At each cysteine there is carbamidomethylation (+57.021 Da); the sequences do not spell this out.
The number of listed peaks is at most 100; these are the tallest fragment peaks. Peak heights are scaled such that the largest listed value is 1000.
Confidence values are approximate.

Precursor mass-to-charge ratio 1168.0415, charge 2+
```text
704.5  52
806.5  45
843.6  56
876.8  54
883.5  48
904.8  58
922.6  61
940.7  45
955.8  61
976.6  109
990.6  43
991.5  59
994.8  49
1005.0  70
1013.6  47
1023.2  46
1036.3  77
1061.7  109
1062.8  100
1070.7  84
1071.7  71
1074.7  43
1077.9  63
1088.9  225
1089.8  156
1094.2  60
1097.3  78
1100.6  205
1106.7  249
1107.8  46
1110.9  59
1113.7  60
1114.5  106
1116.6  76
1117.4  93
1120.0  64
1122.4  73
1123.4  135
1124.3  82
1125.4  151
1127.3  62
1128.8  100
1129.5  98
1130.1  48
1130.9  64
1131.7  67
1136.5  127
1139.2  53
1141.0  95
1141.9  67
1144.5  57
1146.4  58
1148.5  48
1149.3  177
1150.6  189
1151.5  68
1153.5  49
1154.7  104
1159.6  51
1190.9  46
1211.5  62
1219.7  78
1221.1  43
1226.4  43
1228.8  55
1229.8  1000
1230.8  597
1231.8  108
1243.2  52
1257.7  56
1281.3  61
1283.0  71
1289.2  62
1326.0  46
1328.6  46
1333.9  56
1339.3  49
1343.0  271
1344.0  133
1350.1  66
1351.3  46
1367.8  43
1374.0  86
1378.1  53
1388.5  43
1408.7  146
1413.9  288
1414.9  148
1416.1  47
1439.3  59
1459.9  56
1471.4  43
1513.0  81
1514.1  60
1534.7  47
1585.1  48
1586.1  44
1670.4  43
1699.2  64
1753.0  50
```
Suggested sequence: GGSTGYDNAVALPAGGAGDEEELGK - 90%
Bonds covered: 7 of 24
Precursor neutral mass: 2334.068 Da
Identified fragments:
- y6, 704.5
- y11, 1061.7
- y13, 1229.8
- y14, 1343.0
- y15, 1413.9
- y16, 1513.0
- b10, 922.6
- b12, 1106.7
- b17, 1459.9
- b9-NH3, 806.5
- b11-NH3, 976.6
- b14-NH3, 1257.7
- b12 iso1, 1107.8
- y13 iso1, 1230.8
- y14 iso1, 1344.0
- y15 iso1, 1414.9
- y16 iso1, 1514.1

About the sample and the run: organism=Selaginella moellendorffii. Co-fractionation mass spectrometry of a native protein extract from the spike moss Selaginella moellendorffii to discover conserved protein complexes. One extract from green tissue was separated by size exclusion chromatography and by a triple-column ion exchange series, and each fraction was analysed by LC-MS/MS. Conditions of this sample: run type: fraction series; material: green tissue; extract: native protein extract, size exclusion chromatography; fraction: SEC fraction 30. The protease here was trypsin. Instrument = Orbitrap Fusion Lumos. Fragment m/z values are accurate only to about 0.5.